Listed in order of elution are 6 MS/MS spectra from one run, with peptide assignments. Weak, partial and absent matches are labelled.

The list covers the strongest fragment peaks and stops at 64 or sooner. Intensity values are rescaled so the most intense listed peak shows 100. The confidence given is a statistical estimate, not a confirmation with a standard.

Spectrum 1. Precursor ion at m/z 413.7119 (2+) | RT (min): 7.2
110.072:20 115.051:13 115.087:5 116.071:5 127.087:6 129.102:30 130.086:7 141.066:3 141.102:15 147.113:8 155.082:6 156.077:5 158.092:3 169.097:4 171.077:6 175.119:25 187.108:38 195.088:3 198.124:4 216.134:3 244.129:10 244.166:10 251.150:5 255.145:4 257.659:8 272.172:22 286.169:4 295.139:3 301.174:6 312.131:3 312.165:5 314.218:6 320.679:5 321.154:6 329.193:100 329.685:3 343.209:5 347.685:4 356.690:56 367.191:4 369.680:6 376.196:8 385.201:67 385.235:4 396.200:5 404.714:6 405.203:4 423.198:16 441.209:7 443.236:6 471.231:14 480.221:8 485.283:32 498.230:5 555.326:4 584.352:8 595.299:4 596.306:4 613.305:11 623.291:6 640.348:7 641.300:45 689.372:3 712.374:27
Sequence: QSPANGPR (low)
Matched peaks: 158.092 (y1-NH3), 175.119 (y1), 255.145 (y2-NH3), 272.172 (y2), 295.139 (b3-H2O), 312.165 (y3-NH3), 329.193 (y3), 443.236 (y4), 480.221 (b5-H2O), 498.230 (b5)

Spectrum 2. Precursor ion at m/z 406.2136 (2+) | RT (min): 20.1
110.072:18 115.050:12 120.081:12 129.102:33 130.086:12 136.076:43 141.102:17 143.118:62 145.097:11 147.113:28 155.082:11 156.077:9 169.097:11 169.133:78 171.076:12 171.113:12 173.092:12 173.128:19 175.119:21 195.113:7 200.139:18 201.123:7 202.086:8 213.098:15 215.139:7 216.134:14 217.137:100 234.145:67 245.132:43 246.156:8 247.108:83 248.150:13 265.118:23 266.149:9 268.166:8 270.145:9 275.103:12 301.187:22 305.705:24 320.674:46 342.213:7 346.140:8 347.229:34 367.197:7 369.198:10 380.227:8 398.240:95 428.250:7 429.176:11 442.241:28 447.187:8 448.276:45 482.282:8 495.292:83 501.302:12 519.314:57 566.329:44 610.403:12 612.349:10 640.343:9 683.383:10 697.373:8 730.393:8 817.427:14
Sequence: EYATLSK (fairly high)
Mass error: +0.4 ppm
Protein match: Large ribosomal subunit protein eL34 (A0A0F7SRT2)
Organism: Phaffia rhodozyma
Matched peaks: 129.102 (y1-H2O), 130.086 (y1-NH3), 136.076 (imm. Y), 147.113 (y1), 216.134 (y2-H2O), 234.145 (y2), 265.118 (a2), 275.103 (b2-H2O), 346.140 (b3-H2O), 347.229 (y3), 447.187 (b4-H2O), 448.276 (y4), 501.302 (y5-H2O), 519.314 (y5)
Probably mixed in: IMAPPPGK/2 at m/z 405.73, with 245.132 (b2), 301.187 (y3), 398.240 (y4), 495.292 (y5), 566.329 (y6), 697.373 (y7)

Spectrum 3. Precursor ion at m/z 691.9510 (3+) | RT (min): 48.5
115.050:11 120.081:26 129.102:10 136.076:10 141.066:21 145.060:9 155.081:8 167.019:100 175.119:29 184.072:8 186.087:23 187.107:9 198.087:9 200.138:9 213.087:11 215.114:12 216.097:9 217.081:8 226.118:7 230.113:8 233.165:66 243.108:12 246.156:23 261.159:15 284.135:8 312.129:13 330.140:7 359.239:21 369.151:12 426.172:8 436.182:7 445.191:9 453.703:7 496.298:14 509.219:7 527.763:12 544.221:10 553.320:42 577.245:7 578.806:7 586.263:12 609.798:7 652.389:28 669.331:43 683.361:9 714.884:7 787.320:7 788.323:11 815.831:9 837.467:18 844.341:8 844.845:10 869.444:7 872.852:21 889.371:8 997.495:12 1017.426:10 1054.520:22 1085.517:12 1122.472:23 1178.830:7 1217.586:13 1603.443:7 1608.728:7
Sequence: unassigned

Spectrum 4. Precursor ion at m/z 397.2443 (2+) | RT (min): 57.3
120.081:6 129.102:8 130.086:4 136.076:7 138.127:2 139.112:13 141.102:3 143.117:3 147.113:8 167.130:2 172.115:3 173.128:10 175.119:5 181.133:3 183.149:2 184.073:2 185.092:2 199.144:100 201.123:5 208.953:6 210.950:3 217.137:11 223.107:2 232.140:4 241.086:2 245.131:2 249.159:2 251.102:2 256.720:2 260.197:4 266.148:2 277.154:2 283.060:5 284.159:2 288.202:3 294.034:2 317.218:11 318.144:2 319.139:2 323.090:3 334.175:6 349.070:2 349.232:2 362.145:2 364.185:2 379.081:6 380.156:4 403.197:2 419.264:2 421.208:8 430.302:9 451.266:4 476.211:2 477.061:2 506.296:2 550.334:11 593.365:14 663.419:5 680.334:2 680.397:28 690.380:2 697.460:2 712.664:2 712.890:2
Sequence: LSYLGIK (fairly high)
Mass error: -0.6 ppm
Protein match: RNA helicase (A0A0F7SVN7)
Organism: Phaffia rhodozyma
Matched peaks: 129.102 (y1-H2O), 130.086 (y1-NH3), 136.076 (imm. Y), 147.113 (y1), 173.128 (a2), 201.123 (b2), 260.197 (y2), 317.218 (y3), 334.175 (int(YLG)), 364.185 (b3), 421.208 (int(SYLG)), 430.302 (y4), 593.365 (y5), 680.397 (y6)

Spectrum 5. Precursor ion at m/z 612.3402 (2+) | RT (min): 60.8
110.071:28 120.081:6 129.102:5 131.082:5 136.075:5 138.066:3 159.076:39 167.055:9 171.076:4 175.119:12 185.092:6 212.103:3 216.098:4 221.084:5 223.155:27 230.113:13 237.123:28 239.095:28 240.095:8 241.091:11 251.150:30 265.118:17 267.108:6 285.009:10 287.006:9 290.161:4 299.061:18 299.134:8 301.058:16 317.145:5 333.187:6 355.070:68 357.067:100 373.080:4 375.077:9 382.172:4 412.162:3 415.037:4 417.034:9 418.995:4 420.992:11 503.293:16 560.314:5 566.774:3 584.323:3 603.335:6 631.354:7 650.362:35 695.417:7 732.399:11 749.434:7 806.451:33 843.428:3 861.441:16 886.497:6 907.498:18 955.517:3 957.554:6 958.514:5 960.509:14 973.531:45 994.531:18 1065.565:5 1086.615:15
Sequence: HLSGLEEAVLR (medium)
Matched peaks: 110.071 (imm. H), 175.119 (y1), 223.155 (a2), 251.150 (b2), 603.335 (precursor-H2O^2), 886.497 (y8), 955.517 (y9-H2O), 973.531 (y9), 1086.615 (y10)
Probably mixed in: TGASTGVFGLSAR/2 at m/z 612.32, with 159.076 (b2), 230.113 (b3), 317.145 (b4), 333.187 (y3), 503.293 (y5), 650.362 (y6), 749.434 (y7), 806.451 (y8), 907.498 (y9), 994.531 (y10), 1065.565 (y11)

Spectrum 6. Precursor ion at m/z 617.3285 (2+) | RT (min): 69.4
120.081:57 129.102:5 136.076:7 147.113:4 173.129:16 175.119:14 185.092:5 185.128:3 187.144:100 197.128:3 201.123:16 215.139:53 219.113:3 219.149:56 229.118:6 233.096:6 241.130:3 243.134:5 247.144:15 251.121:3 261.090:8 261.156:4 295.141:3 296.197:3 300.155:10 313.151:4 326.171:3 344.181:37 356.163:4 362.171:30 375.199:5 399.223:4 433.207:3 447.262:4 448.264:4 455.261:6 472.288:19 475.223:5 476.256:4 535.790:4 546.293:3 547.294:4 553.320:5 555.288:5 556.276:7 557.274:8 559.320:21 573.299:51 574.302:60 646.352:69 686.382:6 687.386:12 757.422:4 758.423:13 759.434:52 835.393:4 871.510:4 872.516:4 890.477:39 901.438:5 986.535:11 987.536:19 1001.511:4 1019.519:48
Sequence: TLEMLSSPSIR (high)
Mass error: -0.8 ppm
Protein match: Uncharacterized conserved protein (A0A0F7SRT5)
Organism: Phaffia rhodozyma
Matched peaks: 173.129 (int(LS-CO)), 175.119 (y1), 185.092 (int(SP)), 187.144 (a2), 197.128 (b2-H2O), 201.123 (int(LS)), 215.139 (b2), 233.096 (int(EM-CO)), 243.134 (int(LE)), 261.090 (int(EM)), 326.171 (b3-H2O), 344.181 (b3), 455.261 (y4-NH3), 472.288 (y4), 475.223 (b4), 559.320 (y5), 646.352 (y6), 759.434 (y7), 890.477 (y8), 1001.511 (y9-H2O), 1019.519 (y9)
Probably mixed in: FVDIAIPTNNK/2 at m/z 616.34, with 147.113 (y1), 247.144 (b2), 261.156 (y2), 362.171 (b3), 375.199 (y3), 546.293 (b5), 573.299 (y5), 686.382 (y6), 757.422 (y7)

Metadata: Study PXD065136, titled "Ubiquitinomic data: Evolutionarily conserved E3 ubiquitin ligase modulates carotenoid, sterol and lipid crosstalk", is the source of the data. The sample analysed here came from Phaffia rhodozyma. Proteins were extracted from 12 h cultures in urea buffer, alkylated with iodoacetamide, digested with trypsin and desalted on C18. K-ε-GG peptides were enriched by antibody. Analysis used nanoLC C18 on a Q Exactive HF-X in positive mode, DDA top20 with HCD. Sample details: strain: CBS 6938; material: cells; time: 12 h culture; extract: K-ε-GG ubiquitin remnant peptide enrichment. enzyme=trypsin. Recorded with HCD fragmentation (instrument: Q Exactive HF-X).